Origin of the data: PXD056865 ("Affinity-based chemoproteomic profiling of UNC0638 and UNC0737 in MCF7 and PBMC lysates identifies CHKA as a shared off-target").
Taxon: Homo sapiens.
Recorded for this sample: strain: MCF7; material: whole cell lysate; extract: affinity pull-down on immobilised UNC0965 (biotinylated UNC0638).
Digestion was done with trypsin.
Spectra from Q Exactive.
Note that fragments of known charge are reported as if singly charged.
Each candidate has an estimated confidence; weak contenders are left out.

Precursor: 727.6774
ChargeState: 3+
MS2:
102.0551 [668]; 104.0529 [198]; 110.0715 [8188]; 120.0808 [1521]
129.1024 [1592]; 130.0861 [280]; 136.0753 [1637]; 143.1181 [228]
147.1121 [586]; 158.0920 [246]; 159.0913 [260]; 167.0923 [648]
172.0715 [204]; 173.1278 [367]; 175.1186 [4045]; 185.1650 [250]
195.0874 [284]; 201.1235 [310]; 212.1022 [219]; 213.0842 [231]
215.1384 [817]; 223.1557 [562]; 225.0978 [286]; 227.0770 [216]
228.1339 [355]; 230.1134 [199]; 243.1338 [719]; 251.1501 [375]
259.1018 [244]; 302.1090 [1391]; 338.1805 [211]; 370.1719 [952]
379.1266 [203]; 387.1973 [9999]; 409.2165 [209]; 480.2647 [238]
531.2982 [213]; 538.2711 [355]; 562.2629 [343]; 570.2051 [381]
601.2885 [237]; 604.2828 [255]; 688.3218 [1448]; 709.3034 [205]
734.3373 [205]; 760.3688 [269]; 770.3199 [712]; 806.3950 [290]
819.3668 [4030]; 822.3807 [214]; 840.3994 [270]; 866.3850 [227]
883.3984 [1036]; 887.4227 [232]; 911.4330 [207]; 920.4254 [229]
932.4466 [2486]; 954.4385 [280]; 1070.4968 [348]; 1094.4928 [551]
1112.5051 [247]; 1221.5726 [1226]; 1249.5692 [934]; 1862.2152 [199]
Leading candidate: (+43.01)-SNGMHSLIATGHLMSVDPDR
Chance of being right: 0.90
Formula: C89H145N29O31S2
Calculated mass: 2180.0103 Da
Backbone bonds with an ion: 13 of 19
From protein: Pre-rRNA-processing protein TSR1 homolog (TSR1, Q2NL82)
Residues: 672-691
Species: Homo sapiens
Order not shown by the fragments: S1-G3, M4-H5, S6-L7, T10-G11, P18-D19
Matched peaks: 104.0529 (M immonium) | 110.0715 (H immonium) | 158.0920 (y1-NH3) | 167.0923 (internal GH-CO) | 172.0715 (internal NG) | 173.1278 (internal SL-CO) | 175.1186 (y1) | 195.0874 (internal GH) | 201.1235 (internal SL) | 212.1022 (internal ATG-H2O) | 213.0842 (internal DP) | 223.1557 (internal HL-CO) | 225.0978 (internal HS) | 227.0770 (b2-H2O) | 230.1134 (internal ATG) | 251.1501 (internal HL) | 302.1090 (b3) | 338.1805 (internal HSL) | 370.1719 (y3-NH3) | 387.1973 (y3) | 409.2165 (internal TGHL) | 570.2051 (b5) | 601.2885 (y5) | 688.3218 (y6) | 770.3199 (b7) | 806.3950 (y15^2) | 819.3668 (y7) | 840.3994 (b16^2) | 866.3850 (b8-NH3) | 883.3984 (b8) | 932.4466 (y8) | 954.4385 (b9) | 1094.4928 (b11-H2O) | 1112.5051 (b11) | 1221.5726 (a12) | 1249.5692 (b12)